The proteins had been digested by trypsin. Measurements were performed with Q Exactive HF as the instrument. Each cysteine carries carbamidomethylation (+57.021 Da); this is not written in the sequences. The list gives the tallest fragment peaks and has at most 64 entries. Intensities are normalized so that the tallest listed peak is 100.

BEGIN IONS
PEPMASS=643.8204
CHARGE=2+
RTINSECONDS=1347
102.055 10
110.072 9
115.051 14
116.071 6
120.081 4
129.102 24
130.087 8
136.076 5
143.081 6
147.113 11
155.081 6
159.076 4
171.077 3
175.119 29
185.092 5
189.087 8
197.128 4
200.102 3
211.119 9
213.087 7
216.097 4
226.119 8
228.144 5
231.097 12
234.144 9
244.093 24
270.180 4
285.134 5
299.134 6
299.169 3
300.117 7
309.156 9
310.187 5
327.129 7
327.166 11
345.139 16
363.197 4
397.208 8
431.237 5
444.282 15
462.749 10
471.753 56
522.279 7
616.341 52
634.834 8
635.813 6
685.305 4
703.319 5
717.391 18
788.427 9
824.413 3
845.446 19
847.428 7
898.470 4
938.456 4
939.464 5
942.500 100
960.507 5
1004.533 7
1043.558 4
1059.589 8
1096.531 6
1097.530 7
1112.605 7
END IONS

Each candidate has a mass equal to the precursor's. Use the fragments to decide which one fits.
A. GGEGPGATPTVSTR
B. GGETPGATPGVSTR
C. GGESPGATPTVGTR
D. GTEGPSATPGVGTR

GGETPGATPGVSTR, candidate B. How many b and y ions does each candidate match? 6 for A, 13 for B, 5 for C and 6 for D.

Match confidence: 99%
Matched peaks:
175.12,y1 +R
363.20,y3 +ST
616.34,y6 +PGV
717.39,y7 +T
788.43,y8 +A
845.45,y9 +G
942.50,y10 +P
471.75,y10++
1043.56,y11 +T
522.28,y11++
115.05,b2 +GG
244.09,b3 +E
345.14,b4 +T
462.75,y10-H2O++
327.13,b4-H2O
216.10,a3
155.08,PG internal
171.08,ST-H2O internal
189.09,ST internal
213.09,ET-H2O internal
226.12,PGA internal
231.10,ET internal
327.17,TPGA internal
102.06,imm(E)